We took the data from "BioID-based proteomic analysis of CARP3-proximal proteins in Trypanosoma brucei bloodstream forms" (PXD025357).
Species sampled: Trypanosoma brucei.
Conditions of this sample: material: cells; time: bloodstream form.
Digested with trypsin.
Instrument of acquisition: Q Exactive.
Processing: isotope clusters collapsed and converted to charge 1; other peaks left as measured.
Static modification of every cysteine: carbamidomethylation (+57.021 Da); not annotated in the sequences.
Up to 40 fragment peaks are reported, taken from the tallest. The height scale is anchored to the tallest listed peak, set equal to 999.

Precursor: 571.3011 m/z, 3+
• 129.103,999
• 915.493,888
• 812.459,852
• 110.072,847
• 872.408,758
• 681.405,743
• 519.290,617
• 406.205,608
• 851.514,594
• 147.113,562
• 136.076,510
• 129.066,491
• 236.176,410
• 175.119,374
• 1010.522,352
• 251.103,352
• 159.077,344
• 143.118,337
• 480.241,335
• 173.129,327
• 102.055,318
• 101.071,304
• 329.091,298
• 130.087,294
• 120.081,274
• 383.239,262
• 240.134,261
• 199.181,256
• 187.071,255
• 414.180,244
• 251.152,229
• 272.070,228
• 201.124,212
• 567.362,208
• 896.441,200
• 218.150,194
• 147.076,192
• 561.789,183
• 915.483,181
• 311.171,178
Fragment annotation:
y(1) +R	175.119
y(4) +GSS	406.205
y(5) +L	519.290
y(10)	1010.522
b(2) +VT	201.124
a(2)	173.129
imm(H)	110.072
imm(Y)	136.076
Top hit: VTNIHHYGGTILGSSR
Assignment confidence: 0.90
Other candidates: none in contention
PTMs: none
Chemical formula: C74H118N24O23
Explained intensity: 24%
Taxon: Trypanosoma brucei